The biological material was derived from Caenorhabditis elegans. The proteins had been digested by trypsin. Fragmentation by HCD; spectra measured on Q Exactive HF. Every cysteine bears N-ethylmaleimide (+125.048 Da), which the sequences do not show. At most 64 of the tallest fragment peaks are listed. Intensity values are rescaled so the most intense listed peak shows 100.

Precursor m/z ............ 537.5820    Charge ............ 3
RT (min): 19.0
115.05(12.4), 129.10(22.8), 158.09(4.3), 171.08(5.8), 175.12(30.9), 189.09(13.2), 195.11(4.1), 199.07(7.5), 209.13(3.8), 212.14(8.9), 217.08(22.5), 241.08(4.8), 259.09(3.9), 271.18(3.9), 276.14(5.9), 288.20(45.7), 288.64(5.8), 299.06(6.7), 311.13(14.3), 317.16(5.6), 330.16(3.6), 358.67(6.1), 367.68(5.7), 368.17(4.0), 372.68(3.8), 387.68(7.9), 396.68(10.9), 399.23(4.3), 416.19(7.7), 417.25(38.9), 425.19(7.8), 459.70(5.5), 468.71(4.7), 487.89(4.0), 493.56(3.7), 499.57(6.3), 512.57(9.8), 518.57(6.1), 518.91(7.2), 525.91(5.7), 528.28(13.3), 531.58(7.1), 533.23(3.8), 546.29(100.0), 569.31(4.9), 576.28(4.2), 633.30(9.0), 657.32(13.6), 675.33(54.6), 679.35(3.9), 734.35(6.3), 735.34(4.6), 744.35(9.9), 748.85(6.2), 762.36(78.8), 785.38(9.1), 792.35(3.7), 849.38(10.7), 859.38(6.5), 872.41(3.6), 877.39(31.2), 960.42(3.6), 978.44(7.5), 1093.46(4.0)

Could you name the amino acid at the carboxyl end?
Arginine, i.e. R.

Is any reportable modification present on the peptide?
Yes. The peptide carries the following: oxidation on M2 and a diglycine remnant of ubiquitin on K3.

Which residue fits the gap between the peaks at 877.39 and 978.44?
The difference is 101.05, which corresponds to threonine (T), residue mass 101.05.

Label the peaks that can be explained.
175.12  y1 +R
288.20  y2 +I
417.25  y3 +E
209.13  y3++
546.29  y4 +E
675.33  y5 +E
762.36  y6 +S
877.39  y7 +D
978.44  y8 +T
1093.46  y9 +D
276.14  b2 +KM[Oxidation]
633.30  b4 +K[GG]D
317.16  b4++
734.35  b5 +T
367.68  b5++
849.38  b6 +D
425.19  b6++
468.71  b7++ +S
533.23  b8++ +E
158.09  y1-NH3
271.18  y2-NH3
399.23  y3-H2O
528.28  y4-H2O
657.32  y5-H2O
744.35  y6-H2O
372.68  y6-H2O++
859.38  y7-H2O
960.42  y8-H2O
212.14  b2-CH4SO
569.31  b4-CH4SO
358.67  b5-H2O++
785.38  b6-CH4SO
416.19  b6-H2O++
872.41  b7-CH4SO
459.70  b7-H2O++
531.58  prec-H2O+++
189.09  int. DT-CO
199.07  int. DT-H2O
217.08  int. DT
241.08  int. EE-H2O
259.09  int. EE

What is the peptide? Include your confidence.
KM[Oxidation]K[GG]DTDSEEEIR
Reliability: high

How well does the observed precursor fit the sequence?
Since the calculated m/z is 537.5824, the error works out to -0.7 ppm.

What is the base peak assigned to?
m/z 546.29 represents y4, namely the last 4 residues (EEIR), charge 1+.